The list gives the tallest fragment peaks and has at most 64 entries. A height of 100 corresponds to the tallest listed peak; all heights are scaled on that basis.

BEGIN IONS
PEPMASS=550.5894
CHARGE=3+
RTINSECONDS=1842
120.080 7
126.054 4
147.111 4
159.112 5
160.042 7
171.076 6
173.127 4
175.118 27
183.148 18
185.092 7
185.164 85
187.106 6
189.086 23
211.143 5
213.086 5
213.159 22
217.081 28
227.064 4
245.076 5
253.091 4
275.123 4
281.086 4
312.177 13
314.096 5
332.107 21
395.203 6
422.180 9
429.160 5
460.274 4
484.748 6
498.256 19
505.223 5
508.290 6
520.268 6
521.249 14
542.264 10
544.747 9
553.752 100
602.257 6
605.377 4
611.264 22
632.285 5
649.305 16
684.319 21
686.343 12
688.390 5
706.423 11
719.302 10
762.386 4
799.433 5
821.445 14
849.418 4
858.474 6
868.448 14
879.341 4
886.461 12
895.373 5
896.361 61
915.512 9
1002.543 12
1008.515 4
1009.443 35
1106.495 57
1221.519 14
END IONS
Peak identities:
- 175.118: y1 +R
- 312.177: y2 +H
- 498.256: y3 +W
- 684.319: y5 +GE
- 896.361: y7 +N[-17.0265]D
- 1009.443: y8 +I
- 505.223: y8++
- 1106.495: y9 +P
- 553.752: y9++
- 1221.519: y10 +D
- 611.264: y10++
- 719.302: y12++ +SE
- 213.159: b2 +LV
- 879.341: y7-NH3
- 544.747: y9-H2O++
- 602.257: y10-H2O++
- 185.164: a2
- 159.112: VS-CO internal
- 183.148: PI-CO internal
- 185.092: DP-CO internal
- 187.106: VS internal
- 189.086: SE-CO internal
- 211.143: PI internal
- 213.086: DP internal
- 217.081: SE internal
- 227.064: ED-H2O internal
- 245.076: ED internal
- 314.096: SED-H2O internal
- 332.107: SED internal
- 429.160: SEDP internal
Peptide: LVSEDPIN[-17.0265]DGEWHR - 0.75

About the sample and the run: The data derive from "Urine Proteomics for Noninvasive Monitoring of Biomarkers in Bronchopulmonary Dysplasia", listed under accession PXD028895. Sample organism: Homo sapiens. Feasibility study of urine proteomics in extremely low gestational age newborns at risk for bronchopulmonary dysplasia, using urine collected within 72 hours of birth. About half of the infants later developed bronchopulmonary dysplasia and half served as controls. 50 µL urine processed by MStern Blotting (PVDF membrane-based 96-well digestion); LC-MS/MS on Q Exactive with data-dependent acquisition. The sample: material: urine; time: within 72 hours of birth; extract: MStern Blotting tryptic digest. Digestion protease: trypsin. Fragmentation was carried out by HCD, with Q Exactive as the instrument.